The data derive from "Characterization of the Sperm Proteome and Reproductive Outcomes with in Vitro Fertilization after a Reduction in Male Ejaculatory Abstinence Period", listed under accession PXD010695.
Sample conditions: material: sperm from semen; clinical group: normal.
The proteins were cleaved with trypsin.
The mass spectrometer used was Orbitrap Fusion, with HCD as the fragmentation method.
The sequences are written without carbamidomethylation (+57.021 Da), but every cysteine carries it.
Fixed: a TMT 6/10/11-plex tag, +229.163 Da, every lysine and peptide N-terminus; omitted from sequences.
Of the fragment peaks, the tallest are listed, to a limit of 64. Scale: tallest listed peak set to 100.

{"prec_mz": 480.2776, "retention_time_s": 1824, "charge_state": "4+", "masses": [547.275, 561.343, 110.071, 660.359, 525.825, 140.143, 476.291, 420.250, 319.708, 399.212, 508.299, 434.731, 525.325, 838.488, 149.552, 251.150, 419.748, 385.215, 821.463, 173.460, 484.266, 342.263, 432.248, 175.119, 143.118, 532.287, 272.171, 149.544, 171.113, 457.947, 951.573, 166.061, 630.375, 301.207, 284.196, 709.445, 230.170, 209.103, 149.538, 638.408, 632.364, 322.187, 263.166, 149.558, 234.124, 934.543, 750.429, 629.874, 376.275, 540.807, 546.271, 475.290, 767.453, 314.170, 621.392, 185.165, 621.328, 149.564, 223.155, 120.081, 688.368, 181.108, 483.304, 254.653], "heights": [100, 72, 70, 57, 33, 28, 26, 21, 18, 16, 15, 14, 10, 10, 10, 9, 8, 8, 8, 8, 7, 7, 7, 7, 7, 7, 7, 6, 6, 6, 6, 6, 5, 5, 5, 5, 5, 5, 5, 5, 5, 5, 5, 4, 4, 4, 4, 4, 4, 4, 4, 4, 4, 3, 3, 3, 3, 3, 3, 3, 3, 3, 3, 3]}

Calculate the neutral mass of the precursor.
Using (m/z − 1.00728) × 4, the mass is 1917.081 Da.

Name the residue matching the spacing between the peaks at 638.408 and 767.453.
The gap comes to 129.045. The residue that fits is glutamate (E), residue mass 129.043.

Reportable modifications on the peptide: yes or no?
No, there is none to report.

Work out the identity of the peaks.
{"110.071": "H immonium", "143.118": "internal-AV-CO", "171.113": "internal-AV", "175.119": "y1", "181.108": "internal-HA-CO", "209.103": "internal-HA", "223.155": "internal-LH-CO", "230.170": "cleaved tag", "251.150": "internal-LH", "254.653": "y4-NH3++", "263.166": "y4++", "272.171": "y2", "284.196": "internal-AVL", "301.207": "b1", "314.170": "internal-LAE", "319.708": "y5++", "322.187": "internal-LHA", "399.212": "b5++", "419.748": "y7++", "420.250": "y11+++", "432.248": "b2", "434.731": "b6++", "457.947": "y12+++", "476.291": "y8++", "484.266": "b7++", "508.299": "y4-NH3", "525.325": "y4", "525.825": "y9++", "540.807": "b8++", "547.275": "b3", "561.343": "y10++", "629.874": "y11++", "630.375": "y11++ 13C", "632.364": "a4", "638.408": "y5", "660.359": "b4", "750.429": "y6-NH3", "767.453": "y6", "821.463": "y7-NH3", "838.488": "y7", "934.543": "y8-NH3", "951.573": "y8"}

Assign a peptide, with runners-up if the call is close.
  AMDLHAVLAELPRPR 0.99

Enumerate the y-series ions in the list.
y1, y2, y4, y5, y6, y7, y8, y9, y10, y11 and y12.

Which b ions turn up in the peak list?
b1, b2, b3, b4, b5, b6, b7 and b8.